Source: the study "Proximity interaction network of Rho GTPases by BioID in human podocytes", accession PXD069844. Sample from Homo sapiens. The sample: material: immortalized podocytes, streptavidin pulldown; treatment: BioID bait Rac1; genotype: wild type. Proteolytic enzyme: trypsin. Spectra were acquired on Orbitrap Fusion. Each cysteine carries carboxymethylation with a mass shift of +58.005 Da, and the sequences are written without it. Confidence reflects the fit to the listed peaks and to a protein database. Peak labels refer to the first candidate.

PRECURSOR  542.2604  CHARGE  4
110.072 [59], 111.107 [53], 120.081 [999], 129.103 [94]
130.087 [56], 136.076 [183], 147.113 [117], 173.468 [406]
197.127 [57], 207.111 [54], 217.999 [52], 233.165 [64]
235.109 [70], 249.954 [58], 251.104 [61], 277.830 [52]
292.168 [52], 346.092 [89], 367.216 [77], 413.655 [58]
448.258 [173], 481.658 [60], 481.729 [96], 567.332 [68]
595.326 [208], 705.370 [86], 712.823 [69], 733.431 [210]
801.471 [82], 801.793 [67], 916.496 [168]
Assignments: 147.11 = y_1 +K, 801.47 = y_6, 916.50 = y_7 +D, 712.82 = y_11++, 292.17 = b_2 +KY, 448.26 = b_4 +GV, 595.33 = b_5 +F, 129.10 = y_1-H2O, 130.09 = y_1-NH3, 567.33 = a_5, 346.09 = internal DDD, 110.07 = imm H, 120.08 = imm F, 136.08 = imm Y
Sequence: KYGVFFDDDYDYLQHLK (0.90)
PTMs: none | Precursor mass error: +0.9 ppm | Cleavages seen: 7 of 16 | From protein: Protein LTV1 homolog (LTV1, Q96GA3) | Order not fixed by the main ion series: K1-Y2, G3-V4, D7-Y10, Y12-L16